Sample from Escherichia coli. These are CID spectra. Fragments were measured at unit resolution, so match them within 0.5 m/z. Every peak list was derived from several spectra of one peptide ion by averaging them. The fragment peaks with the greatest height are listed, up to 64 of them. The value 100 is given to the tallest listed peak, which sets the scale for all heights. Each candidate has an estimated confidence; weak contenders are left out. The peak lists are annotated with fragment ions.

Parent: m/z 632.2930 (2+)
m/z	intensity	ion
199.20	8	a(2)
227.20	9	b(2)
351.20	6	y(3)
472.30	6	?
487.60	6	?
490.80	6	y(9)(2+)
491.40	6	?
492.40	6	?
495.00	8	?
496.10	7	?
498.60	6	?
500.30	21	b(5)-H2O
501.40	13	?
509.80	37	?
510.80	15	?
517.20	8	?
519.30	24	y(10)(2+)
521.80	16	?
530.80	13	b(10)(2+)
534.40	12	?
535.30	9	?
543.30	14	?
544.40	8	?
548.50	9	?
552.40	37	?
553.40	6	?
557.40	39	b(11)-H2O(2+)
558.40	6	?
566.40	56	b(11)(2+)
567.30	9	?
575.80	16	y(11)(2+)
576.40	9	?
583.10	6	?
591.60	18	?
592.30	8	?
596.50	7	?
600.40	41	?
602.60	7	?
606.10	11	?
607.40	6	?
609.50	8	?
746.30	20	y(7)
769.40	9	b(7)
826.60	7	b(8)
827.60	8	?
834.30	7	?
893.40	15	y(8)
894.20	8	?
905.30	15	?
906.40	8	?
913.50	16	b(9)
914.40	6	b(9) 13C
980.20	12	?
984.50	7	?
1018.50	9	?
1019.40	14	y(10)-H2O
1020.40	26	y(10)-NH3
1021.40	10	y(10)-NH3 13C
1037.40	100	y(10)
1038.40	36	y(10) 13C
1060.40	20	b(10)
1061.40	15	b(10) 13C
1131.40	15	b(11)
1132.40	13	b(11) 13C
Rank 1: LLGSFNHGSM(+15.99)AN
Posterior probability: 99%
Alternatives: n/a
Mods: oxidation on M10
Elemental formula: C53H82N16O18S
Theoretical neutral mass: 1262.5714 Da
Matched intensity: 54%
Bonds covered: 10 of 11
From protein: Pyruvate dehydrogenase [ubiquinone] (poxB, P07003)
Position in protein: 399-410
Protein's organism: Escherichia coli
Order not shown by the fragments: N6-H7